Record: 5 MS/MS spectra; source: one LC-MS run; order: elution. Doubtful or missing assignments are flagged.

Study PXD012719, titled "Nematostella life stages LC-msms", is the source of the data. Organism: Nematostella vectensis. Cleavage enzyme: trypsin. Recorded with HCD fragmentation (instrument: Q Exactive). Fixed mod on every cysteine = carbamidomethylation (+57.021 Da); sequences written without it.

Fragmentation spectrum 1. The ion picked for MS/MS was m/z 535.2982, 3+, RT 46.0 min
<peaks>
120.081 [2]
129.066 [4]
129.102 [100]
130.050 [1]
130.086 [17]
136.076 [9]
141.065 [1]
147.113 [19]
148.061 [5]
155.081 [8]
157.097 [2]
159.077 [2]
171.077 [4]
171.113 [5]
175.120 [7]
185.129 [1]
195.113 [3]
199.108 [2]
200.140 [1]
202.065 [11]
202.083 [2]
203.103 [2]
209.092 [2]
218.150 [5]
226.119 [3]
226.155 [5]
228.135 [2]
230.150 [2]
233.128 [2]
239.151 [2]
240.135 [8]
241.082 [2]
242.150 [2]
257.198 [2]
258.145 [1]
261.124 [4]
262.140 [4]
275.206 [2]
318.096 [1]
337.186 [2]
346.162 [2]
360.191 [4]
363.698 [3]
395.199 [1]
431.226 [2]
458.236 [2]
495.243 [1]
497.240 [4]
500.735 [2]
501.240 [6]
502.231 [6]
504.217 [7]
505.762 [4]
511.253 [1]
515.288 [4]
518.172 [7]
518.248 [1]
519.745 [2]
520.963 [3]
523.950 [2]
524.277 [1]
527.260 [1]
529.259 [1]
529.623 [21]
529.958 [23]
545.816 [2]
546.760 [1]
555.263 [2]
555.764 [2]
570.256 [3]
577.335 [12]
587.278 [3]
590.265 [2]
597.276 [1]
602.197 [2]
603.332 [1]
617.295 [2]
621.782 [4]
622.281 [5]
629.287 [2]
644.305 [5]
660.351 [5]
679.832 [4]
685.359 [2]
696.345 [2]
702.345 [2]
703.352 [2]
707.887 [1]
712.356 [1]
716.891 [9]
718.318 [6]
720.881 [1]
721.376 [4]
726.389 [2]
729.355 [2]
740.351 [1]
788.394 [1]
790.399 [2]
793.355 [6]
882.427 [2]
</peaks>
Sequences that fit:
- K[+43.0058]LNDEQKKPYVAK [toss-up]
- [+43.0058]-KLNDEQKKPYVAK [toss-up]
Localization is not certain.
Peak assignments for the leading candidate:
m/z 129.10: y1-H2O
m/z 130.09: y1-NH3
m/z 136.08: immonium Y
m/z 147.11: y1
m/z 200.14: y2-H2O
m/z 218.15: y2
m/z 257.20: a2
m/z 360.19: internal-PYV
m/z 431.23: internal-PYVA
m/z 497.24: b4-NH3
m/z 505.76: b8-NH3++
m/z 529.62: precursor-NH3+++
m/z 529.96: precursor-NH3+++ M+1
m/z 545.82: y9++
m/z 577.34: y5
m/z 603.33: y10++
m/z 660.35: y11++
m/z 685.36: b11-NH3++
m/z 707.89: y12-H2O++
m/z 716.89: y12++
m/z 720.88: b12-NH3++
m/z 882.43: b7-NH3

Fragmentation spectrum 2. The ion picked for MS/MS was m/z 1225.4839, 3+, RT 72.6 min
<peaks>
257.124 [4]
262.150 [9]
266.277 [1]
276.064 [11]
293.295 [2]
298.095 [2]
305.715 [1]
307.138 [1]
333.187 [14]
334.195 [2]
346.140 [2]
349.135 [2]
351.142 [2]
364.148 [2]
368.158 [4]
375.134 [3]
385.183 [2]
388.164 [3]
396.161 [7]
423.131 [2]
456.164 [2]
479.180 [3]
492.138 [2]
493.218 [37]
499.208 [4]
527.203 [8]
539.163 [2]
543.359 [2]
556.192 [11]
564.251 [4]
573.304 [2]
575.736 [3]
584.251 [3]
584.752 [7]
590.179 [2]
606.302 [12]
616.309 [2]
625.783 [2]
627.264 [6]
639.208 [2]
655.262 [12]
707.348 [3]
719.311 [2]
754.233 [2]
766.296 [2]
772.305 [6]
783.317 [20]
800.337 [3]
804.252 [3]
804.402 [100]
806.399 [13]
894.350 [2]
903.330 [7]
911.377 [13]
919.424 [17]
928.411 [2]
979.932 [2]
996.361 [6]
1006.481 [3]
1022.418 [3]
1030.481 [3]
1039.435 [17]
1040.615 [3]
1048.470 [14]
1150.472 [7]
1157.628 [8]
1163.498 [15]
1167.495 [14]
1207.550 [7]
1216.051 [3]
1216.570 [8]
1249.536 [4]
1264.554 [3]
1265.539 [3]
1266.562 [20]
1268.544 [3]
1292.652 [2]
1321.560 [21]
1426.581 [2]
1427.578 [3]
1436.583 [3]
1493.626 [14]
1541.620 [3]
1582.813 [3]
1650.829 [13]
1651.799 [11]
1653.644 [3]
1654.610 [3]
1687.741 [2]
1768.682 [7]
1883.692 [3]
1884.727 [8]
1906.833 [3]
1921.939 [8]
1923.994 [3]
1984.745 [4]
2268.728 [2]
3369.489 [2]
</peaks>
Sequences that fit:
- NSGHCVQQQQVCDFTDDCGDGTDEDPTLCASR via the M+2 peak [near certain]
Mods: only the fixed ones | Matched intensity: 71% | Bond coverage: 27 of 31
Peak assignments:
m/z 257.12: internal-QQ
m/z 262.15: y2
m/z 276.06: internal-CD
m/z 298.10: internal-HC
m/z 333.19: y3
m/z 346.14: internal-DFT-H2O
m/z 364.15: internal-DFT
m/z 375.13: internal-VCD
m/z 385.18: internal-QQQ
m/z 388.16: internal-CVQ
m/z 396.16: b4
m/z 423.13: internal-CDF
m/z 492.14: internal-TDDC
m/z 493.22: y4
m/z 539.16: b5-NH3
m/z 556.19: b5
m/z 575.74: b10-NH3++
m/z 584.25: b10++
m/z 584.75: b10++ M+1
m/z 606.30: y5
m/z 627.26: a6
m/z 655.26: b6
m/z 707.35: y6
m/z 766.30: b7-NH3
m/z 783.32: b7
m/z 804.40: y7
m/z 894.35: b8-NH3
m/z 911.38: b8
m/z 919.42: y8
m/z 1022.42: b9-NH3
m/z 1039.44: b9
m/z 1048.47: y9
m/z 1150.47: b10-NH3
m/z 1163.50: y10
m/z 1167.50: b10
m/z 1249.54: b11-NH3
m/z 1264.55: y11
m/z 1266.56: b11
m/z 1321.56: y12
m/z 1426.58: b12
m/z 1427.58: b12 M+1
m/z 1436.58: y13
m/z 1493.63: y14
m/z 1541.62: b13
m/z 1653.64: y15
m/z 1768.68: y16
m/z 1883.69: y17
m/z 1984.75: y18

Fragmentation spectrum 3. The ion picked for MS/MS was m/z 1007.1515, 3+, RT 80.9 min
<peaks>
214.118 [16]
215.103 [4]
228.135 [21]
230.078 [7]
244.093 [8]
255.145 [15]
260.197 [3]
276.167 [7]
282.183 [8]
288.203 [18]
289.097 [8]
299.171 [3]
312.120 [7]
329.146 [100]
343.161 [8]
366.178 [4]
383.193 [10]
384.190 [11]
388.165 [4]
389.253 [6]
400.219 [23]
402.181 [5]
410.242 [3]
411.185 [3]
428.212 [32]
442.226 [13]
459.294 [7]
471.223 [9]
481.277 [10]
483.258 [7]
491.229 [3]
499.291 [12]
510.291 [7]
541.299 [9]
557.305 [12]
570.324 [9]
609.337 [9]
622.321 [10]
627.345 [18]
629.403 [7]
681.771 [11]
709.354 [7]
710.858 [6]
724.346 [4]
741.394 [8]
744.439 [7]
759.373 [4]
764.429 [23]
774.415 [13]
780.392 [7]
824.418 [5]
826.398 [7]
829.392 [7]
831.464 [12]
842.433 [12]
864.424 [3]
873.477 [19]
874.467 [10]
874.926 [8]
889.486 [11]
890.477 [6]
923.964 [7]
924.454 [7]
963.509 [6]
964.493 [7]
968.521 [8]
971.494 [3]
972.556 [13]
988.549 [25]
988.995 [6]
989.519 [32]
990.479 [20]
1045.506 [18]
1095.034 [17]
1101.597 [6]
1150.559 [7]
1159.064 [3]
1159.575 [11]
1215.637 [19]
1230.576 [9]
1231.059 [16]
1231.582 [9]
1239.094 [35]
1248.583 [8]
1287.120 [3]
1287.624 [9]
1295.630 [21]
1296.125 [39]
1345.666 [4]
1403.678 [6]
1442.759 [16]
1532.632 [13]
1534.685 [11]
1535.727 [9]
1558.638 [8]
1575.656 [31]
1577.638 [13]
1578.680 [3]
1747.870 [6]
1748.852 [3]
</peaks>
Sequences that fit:
- VNDVICQVNEVNVDKCYHSDAVQALK via the M+2 peak [very likely]
Mods: only the fixed ones | Matched intensity: 39% | Bond coverage: 15 of 25
Peak assignments:
m/z 214.12: b2
m/z 260.20: y2
m/z 299.17: internal-AVQ
m/z 312.12: b3-NH3
m/z 329.15: b3
m/z 343.16: internal-VNE
m/z 388.17: internal-CQV
m/z 400.22: a4
m/z 402.18: internal-ICQ
m/z 411.19: b4-NH3
m/z 428.21: b4
m/z 459.29: y4
m/z 471.22: internal-QVNE
m/z 541.30: b5
m/z 629.40: y6
m/z 744.44: y7
m/z 829.39: b7
m/z 831.46: y8
m/z 923.96: y16++
m/z 968.52: y9
m/z 1045.51: y18++
m/z 1095.03: y19++
m/z 1150.56: y20-NH3++
m/z 1159.06: y20++
m/z 1159.58: y20++ M+1
m/z 1230.58: y21-NH3++
m/z 1239.09: y21++
m/z 1287.12: y22-NH3++
m/z 1287.62: y22-NH3++ M+1
m/z 1295.63: y22++
m/z 1296.13: y22++ M+1
m/z 1747.87: y15

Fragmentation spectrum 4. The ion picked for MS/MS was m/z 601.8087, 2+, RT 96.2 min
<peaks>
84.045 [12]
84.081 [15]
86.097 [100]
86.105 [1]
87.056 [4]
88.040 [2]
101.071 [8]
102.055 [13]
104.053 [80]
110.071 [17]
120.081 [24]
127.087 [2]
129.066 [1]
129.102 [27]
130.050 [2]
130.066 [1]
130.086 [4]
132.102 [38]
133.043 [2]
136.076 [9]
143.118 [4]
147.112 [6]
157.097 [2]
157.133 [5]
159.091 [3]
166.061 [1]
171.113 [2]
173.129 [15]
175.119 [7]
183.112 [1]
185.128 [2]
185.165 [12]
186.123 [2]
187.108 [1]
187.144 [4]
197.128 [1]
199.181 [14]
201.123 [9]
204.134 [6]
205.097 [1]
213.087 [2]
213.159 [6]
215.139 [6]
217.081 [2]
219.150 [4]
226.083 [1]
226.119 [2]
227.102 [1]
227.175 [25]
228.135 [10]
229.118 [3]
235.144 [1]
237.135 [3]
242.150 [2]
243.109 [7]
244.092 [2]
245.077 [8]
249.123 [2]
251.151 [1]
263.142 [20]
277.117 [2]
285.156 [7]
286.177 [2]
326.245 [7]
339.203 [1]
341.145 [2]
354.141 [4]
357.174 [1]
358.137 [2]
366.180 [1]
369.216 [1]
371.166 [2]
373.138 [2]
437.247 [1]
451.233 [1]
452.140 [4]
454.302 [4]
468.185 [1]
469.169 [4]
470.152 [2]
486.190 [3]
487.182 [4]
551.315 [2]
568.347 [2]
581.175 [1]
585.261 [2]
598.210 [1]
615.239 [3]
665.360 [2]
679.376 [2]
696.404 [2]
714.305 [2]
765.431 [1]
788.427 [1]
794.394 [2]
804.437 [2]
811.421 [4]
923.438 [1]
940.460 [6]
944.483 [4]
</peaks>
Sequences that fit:
- LLVQNQDEML [near certain]
Mods: none | Matched intensity: 59% | Bond coverage: 8 of 9
Peak assignments:
m/z 84.05: immonium E-H2O
m/z 86.10: immonium L/I
m/z 87.06: immonium N
m/z 88.04: immonium D
m/z 101.07: immonium Q
m/z 102.06: immonium E
m/z 104.05: immonium M
m/z 132.10: y1
m/z 185.17: internal-LV-CO
m/z 199.18: a2
m/z 213.16: internal-LV
m/z 217.08: internal-DE-CO
m/z 227.18: b2
m/z 228.14: internal-VQ
m/z 243.11: internal-QN
m/z 244.09: internal-QD
m/z 245.08: internal-DE
m/z 263.14: y2
m/z 326.25: b3
m/z 358.14: internal-NQD
m/z 371.17: internal-QNQ
m/z 373.14: internal-QDE
m/z 454.30: b4
m/z 551.32: b5-NH3
m/z 568.35: b5
m/z 679.38: b6-NH3
m/z 696.40: b6
m/z 794.39: b7-NH3
m/z 811.42: b7
m/z 923.44: b8-NH3

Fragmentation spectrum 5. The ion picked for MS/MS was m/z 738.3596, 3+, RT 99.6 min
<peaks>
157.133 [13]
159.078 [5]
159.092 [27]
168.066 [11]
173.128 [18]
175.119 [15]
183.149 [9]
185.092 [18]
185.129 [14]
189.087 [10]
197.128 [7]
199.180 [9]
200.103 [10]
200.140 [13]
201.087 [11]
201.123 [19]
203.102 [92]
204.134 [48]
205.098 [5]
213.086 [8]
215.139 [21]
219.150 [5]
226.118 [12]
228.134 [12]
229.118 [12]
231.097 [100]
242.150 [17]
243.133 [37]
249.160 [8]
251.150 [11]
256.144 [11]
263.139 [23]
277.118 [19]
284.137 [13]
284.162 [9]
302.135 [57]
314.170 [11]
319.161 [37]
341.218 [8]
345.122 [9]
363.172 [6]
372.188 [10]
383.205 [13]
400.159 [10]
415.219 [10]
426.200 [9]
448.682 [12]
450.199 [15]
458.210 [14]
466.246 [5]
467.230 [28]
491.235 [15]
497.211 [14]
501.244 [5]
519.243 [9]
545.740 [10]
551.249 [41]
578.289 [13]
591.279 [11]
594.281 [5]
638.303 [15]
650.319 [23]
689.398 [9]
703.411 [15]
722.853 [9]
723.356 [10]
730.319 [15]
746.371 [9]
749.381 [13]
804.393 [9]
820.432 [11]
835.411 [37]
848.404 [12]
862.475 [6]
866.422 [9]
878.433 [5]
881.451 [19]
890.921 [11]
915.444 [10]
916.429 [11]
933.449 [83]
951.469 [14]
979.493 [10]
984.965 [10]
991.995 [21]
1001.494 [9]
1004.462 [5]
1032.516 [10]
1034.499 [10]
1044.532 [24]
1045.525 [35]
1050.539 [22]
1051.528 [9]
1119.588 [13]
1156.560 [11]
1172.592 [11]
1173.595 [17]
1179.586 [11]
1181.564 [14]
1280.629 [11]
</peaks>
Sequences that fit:
- TEALEPQHQFVPWVTMN[+0.9840]GK [near certain]
Mods: deamidation on N17 | Matched intensity: 60% | Bond coverage: 13 of 18
Peak assignments:
m/z 157.13: internal-AL-CO
m/z 159.09: immonium W
m/z 173.13: internal-VT-CO
m/z 185.13: internal-AL
m/z 197.13: internal-VP
m/z 201.09: internal-EA
m/z 201.12: internal-VT
m/z 203.10: a2
m/z 204.13: y2
m/z 213.09: b2-H2O
m/z 215.14: internal-LE-CO
m/z 226.12: internal-PQ
m/z 231.10: b2
m/z 243.13: internal-LE
m/z 256.14: internal-PW-CO
m/z 284.14: internal-PW
m/z 302.14: b3
m/z 314.17: internal-EAL
m/z 319.16: y3
m/z 383.21: internal-VPW
m/z 415.22: b4
m/z 450.20: y4
m/z 467.23: y8++
m/z 491.24: internal-PQHQ
m/z 551.25: y5
m/z 591.28: b10++
m/z 638.30: internal-PQHQF
m/z 650.32: y6
m/z 722.85: y12++
m/z 723.36: y12++ M+1
m/z 730.32: internal-PWVTMN[+0.9840]
m/z 835.41: y14++
m/z 890.92: y15-H2O++
m/z 915.44: y8-H2O
m/z 916.43: y8-NH3
m/z 933.45: y8
m/z 992.00: y17++
m/z 1032.52: y9
m/z 1034.50: b9
m/z 1179.59: y10
m/z 1181.56: b10
m/z 1280.63: b11